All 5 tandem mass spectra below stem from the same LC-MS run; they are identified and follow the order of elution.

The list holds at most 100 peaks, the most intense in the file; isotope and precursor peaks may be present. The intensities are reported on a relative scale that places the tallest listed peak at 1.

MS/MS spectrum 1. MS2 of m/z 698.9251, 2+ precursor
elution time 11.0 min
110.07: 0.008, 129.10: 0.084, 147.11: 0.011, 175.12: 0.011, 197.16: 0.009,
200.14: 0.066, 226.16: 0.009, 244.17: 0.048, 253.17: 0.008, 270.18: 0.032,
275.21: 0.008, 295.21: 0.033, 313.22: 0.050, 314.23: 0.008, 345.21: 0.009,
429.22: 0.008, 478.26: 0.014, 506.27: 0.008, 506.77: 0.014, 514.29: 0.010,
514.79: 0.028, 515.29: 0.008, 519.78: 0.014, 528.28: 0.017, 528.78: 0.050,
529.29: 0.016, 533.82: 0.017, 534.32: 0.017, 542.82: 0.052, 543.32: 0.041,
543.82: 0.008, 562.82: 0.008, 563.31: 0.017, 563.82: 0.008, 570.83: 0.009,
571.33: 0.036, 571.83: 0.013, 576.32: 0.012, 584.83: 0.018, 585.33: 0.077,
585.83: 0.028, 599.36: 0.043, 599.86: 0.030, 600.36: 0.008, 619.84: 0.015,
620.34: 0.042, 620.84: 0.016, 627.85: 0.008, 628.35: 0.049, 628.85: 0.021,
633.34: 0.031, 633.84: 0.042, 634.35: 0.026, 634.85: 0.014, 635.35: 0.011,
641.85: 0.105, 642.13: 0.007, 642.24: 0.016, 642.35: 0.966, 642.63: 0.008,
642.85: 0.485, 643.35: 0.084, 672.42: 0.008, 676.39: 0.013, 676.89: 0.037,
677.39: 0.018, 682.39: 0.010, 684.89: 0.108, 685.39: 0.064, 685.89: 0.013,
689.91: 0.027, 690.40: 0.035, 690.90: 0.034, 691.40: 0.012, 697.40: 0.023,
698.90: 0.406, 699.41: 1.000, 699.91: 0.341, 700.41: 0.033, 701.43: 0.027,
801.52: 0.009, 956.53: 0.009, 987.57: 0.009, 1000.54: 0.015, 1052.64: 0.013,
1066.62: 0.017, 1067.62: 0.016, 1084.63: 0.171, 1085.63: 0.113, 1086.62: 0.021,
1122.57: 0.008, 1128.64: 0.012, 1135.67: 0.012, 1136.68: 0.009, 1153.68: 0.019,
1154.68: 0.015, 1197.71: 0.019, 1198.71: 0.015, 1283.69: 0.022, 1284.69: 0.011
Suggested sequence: AKLPGFRPGKTPK
Match probability: 0.90
Fragment annotation:
mz,ion
129.10,y1-H2O
147.11,y1
200.14,b2
226.16,y2-H2O
244.17,y2
295.21,b3-H2O
313.22,b3
314.23,b3 isotope
345.21,y3
533.82,y10-H2O 2+
534.32,y10-H2O 2+ isotope
542.82,y10 2+
543.32,y10 2+ isotope
543.82,y10 2+ 2nd isotope
599.36,y11 2+
599.86,y11 2+ isotope
600.36,y11 2+ 2nd isotope
690.40,parent-NH3 2+
987.57,y9
1052.64,b10
1066.62,y10-H2O
1067.62,y10-H2O isotope
1084.63,y10
1085.63,y10 isotope
1086.62,y10 2nd isotope
1135.67,b11-H2O
1136.68,b11-H2O isotope
1153.68,b11
1154.68,b11 isotope
1197.71,y11
1198.71,y11 isotope
Further peaks fit a co-eluting peptide: LRKPSDSVIVQR/2 at m/z 699.41, with y1 175.12, b6 697.40, y6 701.43, y9 1000.54, y10 1128.64

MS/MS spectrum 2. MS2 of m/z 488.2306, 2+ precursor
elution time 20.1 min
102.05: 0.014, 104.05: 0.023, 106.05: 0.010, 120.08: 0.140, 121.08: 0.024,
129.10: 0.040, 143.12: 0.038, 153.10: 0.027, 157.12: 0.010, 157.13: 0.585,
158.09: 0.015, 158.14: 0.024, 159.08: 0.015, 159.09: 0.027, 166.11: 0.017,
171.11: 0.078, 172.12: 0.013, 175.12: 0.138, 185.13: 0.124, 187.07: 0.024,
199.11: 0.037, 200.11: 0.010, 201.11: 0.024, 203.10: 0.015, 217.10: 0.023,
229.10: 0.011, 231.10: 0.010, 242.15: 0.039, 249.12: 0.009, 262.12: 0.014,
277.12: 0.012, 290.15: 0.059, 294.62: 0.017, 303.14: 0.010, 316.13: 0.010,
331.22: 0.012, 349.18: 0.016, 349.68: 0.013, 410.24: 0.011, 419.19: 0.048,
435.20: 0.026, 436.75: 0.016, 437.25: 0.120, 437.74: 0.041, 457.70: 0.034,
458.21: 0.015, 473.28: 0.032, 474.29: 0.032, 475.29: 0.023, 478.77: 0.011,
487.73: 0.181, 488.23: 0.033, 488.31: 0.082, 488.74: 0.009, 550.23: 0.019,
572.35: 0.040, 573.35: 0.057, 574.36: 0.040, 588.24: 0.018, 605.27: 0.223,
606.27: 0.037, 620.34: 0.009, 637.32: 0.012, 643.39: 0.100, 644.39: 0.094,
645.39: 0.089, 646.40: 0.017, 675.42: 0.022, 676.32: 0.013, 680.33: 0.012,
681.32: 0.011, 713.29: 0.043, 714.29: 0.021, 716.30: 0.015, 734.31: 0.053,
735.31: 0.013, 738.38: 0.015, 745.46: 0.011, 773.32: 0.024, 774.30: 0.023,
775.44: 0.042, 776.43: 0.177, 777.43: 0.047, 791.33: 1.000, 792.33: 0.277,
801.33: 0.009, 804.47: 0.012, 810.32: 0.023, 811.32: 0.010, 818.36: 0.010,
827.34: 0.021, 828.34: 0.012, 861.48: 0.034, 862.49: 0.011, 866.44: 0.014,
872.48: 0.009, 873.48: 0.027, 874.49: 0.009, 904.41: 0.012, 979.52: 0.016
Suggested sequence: AIGEWEDR
Match probability: 0.99
Fragment annotation:
mz,ion
102.05,immonium E
143.12,IG-CO internal
157.13,a2
158.09,y1-NH3
158.14,a2 isotope
159.08,GE-CO internal
159.09,immonium W
171.11,IG internal
172.12,IG internal isotope
175.12,y1
185.13,b2
187.07,GE internal
242.15,b3
290.15,y2
294.62,y4-NH3 2+
303.14,y4 2+
316.13,EW internal
419.19,y3
488.23,parent 2+
488.74,parent 2+ isotope
588.24,y4-NH3
605.27,y4
606.27,y4 isotope
716.30,y5-H2O
734.31,y5
735.31,y5 isotope
773.32,y6-H2O
774.30,y6-NH3
791.33,y6
792.33,y6 isotope
904.41,y7
Further peaks fit a co-eluting peptide: FNYDMER/2 at m/z 487.71, with b2 262.12, y3 435.20, y4 550.23, y5 713.29, y6 827.34

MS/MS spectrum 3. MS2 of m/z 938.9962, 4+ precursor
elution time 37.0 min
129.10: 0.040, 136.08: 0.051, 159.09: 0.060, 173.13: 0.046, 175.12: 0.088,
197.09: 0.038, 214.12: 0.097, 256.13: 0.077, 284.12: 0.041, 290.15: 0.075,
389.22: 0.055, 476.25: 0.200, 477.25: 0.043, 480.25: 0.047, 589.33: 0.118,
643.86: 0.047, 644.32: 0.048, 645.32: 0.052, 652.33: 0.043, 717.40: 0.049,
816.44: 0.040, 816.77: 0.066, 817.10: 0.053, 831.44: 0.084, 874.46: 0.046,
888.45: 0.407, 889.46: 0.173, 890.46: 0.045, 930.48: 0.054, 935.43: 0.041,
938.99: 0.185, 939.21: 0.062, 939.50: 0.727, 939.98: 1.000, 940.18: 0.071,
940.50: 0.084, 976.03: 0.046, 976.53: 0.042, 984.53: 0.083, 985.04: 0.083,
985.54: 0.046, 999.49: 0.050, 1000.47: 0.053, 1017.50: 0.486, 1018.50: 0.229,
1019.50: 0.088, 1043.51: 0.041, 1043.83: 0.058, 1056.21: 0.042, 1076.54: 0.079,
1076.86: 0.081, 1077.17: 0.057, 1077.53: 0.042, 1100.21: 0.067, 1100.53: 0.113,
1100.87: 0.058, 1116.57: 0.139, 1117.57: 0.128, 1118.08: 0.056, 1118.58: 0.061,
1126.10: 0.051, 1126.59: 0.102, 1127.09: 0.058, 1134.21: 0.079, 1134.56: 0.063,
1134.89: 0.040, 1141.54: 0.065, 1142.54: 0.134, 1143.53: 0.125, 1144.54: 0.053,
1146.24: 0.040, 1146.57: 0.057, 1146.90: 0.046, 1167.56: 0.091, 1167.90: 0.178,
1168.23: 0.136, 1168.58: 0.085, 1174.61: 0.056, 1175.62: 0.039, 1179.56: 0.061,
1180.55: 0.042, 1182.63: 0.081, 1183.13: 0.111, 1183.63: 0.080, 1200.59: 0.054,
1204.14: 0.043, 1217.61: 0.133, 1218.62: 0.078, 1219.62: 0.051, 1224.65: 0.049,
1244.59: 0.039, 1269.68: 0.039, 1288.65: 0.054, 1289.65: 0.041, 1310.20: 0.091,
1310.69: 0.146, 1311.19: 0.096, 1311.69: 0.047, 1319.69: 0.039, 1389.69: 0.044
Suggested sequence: VNGSSVQVEGPKGKLSWTLPEGITATVEGNQLSVDR
Match probability: 0.99
Fragment annotation:
mz,ion
159.09,immonium W
175.12,y1
197.09,b2-NH3
214.12,b2
284.12,EGP internal
290.15,y2
389.22,y3
476.25,y4
477.25,y4 isotope
589.33,y5
831.44,y7
888.45,y8
889.46,y8 isotope
890.46,y8 2nd isotope
938.99,parent 4+
976.03,b19-NH3 2+
976.53,b19-NH3 2+ isotope
984.53,b19 2+
985.04,b19 2+ isotope
985.54,b19 2+ 2nd isotope
999.49,y9-H2O
1000.47,y9-NH3
1017.50,y9
1018.50,y9 isotope
1019.50,y9 2nd isotope
1116.57,y10
1117.57,y10 isotope
1118.58,y10 2nd isotope
1126.10,b22 2+
1182.63,b12
1183.63,b12 isotope
1200.59,y11-NH3
1217.61,y11
1218.62,y11 isotope
1219.62,y11 2nd isotope
1224.65,b24-NH3 2+
1288.65,y12
1310.20,b26-H2O 2+
1310.69,b26-H2O 2+ isotope
1311.19,b26-H2O 2+ 2nd isotope
1311.69,b26-H2O 2+ 3rd isotope
1389.69,y13

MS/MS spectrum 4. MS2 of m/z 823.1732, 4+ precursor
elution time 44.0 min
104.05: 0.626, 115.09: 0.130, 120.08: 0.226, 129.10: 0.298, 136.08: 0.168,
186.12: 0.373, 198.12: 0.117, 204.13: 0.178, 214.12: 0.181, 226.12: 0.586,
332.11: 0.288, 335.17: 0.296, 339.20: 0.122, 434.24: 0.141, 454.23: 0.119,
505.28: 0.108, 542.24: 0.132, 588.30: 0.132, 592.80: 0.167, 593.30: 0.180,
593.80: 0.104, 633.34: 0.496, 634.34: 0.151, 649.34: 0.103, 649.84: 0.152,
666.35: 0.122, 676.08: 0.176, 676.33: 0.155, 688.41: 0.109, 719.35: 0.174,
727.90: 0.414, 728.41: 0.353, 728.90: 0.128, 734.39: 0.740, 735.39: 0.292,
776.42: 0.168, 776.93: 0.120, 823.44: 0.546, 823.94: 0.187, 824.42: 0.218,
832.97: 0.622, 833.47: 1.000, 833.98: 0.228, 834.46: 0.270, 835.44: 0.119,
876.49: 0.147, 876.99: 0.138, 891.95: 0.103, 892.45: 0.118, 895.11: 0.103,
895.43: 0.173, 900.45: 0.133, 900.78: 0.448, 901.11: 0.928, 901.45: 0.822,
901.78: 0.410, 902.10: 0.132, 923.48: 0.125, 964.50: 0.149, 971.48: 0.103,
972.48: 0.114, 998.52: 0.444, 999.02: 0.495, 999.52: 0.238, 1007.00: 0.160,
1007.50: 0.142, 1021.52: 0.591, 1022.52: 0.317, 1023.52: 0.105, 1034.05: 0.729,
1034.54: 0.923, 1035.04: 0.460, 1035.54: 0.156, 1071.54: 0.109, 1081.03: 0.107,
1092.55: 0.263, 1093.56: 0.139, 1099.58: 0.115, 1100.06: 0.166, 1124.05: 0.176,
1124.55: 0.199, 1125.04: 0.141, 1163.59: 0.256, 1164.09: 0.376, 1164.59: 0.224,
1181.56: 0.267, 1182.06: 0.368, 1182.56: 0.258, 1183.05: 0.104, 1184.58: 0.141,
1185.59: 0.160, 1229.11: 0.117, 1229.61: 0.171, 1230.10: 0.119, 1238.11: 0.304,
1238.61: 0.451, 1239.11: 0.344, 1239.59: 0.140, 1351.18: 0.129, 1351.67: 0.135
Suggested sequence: GLKELFPDRVIDAPISEDAMAGMVTGAAVMGK
Match probability: 0.99
Fragment annotation:
mz,ion
104.05,immonium M
120.08,immonium F
129.10,y1-H2O
186.12,y2-H2O
204.13,y2
332.11,SED internal
335.17,y3
434.24,y4
505.28,y5
542.24,PISED internal
633.34,y7
634.34,y7 isotope
727.90,b13 2+
728.41,b13 2+ isotope
728.90,b13 2+ 2nd isotope
734.39,y8
735.39,y8 isotope
832.97,b15 2+
876.49,b16 2+
876.99,b16 2+ isotope
964.50,y10
998.52,b18 2+
999.02,b18 2+ isotope
999.52,b18 2+ 2nd isotope
1021.52,y11
1022.52,y11 isotope
1023.52,y11 2nd isotope
1034.05,b19 2+
1034.54,b19 2+ isotope
1035.04,b19 2+ 2nd isotope
1035.54,b19 2+ 3rd isotope
1092.55,y12
1093.56,y12 isotope
1163.59,b22 2+
1164.09,b22 2+ isotope
1164.59,b22 2+ 2nd isotope
1229.11,b23 2+
1229.61,b23 2+ isotope
1230.10,b23 2+ 2nd isotope

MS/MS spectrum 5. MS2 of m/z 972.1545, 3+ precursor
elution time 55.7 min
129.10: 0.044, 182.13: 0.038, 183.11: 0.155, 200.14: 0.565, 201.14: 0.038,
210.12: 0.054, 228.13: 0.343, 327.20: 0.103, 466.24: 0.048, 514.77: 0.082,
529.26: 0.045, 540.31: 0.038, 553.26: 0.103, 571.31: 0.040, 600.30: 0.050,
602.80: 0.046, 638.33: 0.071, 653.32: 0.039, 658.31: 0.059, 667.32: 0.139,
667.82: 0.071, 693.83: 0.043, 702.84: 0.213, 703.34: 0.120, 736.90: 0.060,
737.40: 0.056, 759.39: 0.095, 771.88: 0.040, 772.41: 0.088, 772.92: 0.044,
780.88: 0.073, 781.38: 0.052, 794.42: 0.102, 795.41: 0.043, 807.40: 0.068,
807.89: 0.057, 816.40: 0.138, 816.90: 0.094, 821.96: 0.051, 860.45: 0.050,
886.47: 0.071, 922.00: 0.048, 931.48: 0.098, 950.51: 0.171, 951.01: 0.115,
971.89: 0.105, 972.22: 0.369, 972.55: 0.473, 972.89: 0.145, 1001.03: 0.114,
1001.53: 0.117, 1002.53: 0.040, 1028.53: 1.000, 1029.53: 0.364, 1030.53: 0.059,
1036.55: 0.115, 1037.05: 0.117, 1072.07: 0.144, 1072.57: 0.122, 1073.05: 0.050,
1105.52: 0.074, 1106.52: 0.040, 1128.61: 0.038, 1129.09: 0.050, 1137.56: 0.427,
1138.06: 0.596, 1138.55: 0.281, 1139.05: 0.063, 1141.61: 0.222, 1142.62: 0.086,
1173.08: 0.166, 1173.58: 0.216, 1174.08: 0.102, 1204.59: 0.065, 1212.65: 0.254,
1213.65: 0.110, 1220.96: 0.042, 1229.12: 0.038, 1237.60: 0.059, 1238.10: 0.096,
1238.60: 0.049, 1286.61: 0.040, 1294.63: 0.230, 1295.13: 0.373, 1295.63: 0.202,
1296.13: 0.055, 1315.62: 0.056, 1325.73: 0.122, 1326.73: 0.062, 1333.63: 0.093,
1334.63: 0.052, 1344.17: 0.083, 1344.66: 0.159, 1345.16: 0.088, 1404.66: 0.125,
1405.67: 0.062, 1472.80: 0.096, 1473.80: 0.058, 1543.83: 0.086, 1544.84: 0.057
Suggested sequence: NLVNEAPEEEIANILWQFGEERASR
Match probability: 0.90
Fragment annotation:
mz,ion
200.14,a2
201.14,a2 isotope
210.12,b2-H2O
228.13,b2
327.20,b3
553.26,b5-NH3
1137.56,y19 2+
1138.06,y19 2+ isotope
1173.08,y20 2+
1173.58,y20 2+ isotope
1174.08,y20 2+ 2nd isotope
1237.60,y21 2+
1238.10,y21 2+ isotope
1238.60,y21 2+ 2nd isotope
1294.63,y22 2+
1295.13,y22 2+ isotope
1295.63,y22 2+ 2nd isotope
1296.13,y22 2+ 3rd isotope
1344.17,y23 2+
1344.66,y23 2+ isotope
1345.16,y23 2+ 2nd isotope

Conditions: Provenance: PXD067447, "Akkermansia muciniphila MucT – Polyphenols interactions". Sample from Akkermansia muciniphila ATCC BAA-835. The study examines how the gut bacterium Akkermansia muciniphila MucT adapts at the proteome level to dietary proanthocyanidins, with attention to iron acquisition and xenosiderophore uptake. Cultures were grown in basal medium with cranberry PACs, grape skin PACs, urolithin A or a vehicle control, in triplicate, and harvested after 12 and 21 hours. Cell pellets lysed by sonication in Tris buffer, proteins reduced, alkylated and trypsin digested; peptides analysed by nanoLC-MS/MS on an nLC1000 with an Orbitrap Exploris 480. Sample conditions: strain: MucT (ATCC BAA-835); material: cells; medium: basal medium; treatment: vehicle control; time: 21 h. The peptides come from proteins digested with trypsin. These are HCD spectra acquired on Orbitrap Exploris 480.